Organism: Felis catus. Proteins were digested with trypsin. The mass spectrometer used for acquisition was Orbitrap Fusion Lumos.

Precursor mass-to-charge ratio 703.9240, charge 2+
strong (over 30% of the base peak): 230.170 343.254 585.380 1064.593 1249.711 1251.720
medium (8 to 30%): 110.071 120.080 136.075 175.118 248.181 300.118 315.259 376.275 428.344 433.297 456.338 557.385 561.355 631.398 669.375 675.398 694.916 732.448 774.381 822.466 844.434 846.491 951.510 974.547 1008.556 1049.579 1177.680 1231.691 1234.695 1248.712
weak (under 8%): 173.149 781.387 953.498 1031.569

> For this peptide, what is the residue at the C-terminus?
Lysine (K)

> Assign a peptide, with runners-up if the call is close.
[+229.1629]-LLEFNQGK[+229.1629], 0.99

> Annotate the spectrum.
120.080 is imm. F; 230.170 is tag ion; 315.259 is a1; 343.254 is b1; 376.275 is y1; 428.344 is a2; 433.297 is y2; 456.338 is b2; 557.385 is a3; 561.355 is y3; 585.380 is b3; 675.398 is y4; 694.916 is parent-H2O++; 732.448 is b4; 822.466 is y5; 846.491 is b5; 951.510 is y6; 974.547 is b6; 1031.569 is b7; 1064.593 is y7

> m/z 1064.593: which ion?
m/z 1064.593: y7, the last 7 residues (LEFNQGK), charge 1+.

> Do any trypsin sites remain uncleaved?
None.